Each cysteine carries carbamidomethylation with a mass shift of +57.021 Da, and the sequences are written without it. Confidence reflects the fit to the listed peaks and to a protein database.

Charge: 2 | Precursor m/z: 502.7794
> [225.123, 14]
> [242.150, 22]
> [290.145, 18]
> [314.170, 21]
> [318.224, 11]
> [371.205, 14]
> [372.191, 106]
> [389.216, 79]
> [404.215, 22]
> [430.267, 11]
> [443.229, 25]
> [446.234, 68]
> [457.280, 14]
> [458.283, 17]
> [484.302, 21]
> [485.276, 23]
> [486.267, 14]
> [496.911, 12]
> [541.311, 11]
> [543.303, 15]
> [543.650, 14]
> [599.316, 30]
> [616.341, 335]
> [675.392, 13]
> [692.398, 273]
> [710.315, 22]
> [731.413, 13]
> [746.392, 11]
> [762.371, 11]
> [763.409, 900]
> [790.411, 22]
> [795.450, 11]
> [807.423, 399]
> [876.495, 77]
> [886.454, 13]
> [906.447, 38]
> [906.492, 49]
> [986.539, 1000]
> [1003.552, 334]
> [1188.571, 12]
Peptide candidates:
1. QIFLGGVDR, 99%
Precursor error: -0.8 ppm; Share of listed intensity explained: 41%; Backbone bonds with an ion: 6 of 8; Protein: ADP/ATP translocase 1 (Slc25a4, P48962); Organism: Mus musculus; Observed mass: 1003.544 Da
Peaks accounted for:
> [225.123, 14] b2-NH3
> [242.150, 22] b2
> [290.145, 18] y2
> [314.170, 21] ?
> [318.224, 11] ?
> [371.205, 14] b3-H2O
> [372.191, 106] b3-NH3
> [389.216, 79] b3
> [404.215, 22] ?
> [430.267, 11] ?
> [443.229, 25] ?
> [446.234, 68] y4
> [457.280, 14] ?
> [458.283, 17] ?
> [484.302, 21] ?
> [485.276, 23] b4-NH3
> [486.267, 14] ?
> [496.911, 12] ?
> [541.311, 11] b5-H2O
> [543.303, 15] ?
> [543.650, 14] ?
> [599.316, 30] b6-NH3
> [616.341, 335] b6
> [675.392, 13] ?
> [692.398, 273] ?
> [710.315, 22] ?
> [731.413, 13] ?
> [746.392, 11] ?
> [762.371, 11] ?
> [763.409, 900] y7
> [790.411, 22] ?
> [795.450, 11] ?
> [807.423, 399] ?
> [876.495, 77] y8
> [886.454, 13] ?
> [906.447, 38] ?
> [906.492, 49] ?
> [986.539, 1000] ?
> [1003.552, 334] ?
> [1188.571, 12] ?

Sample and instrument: The sample was sourced from Mus musculus. Sample details: material: kidney. Protease: trypsin. Instrument used: timsTOF Pro. Fragment m/z values are singly charged equivalents where a charge could be assigned, and as recorded otherwise.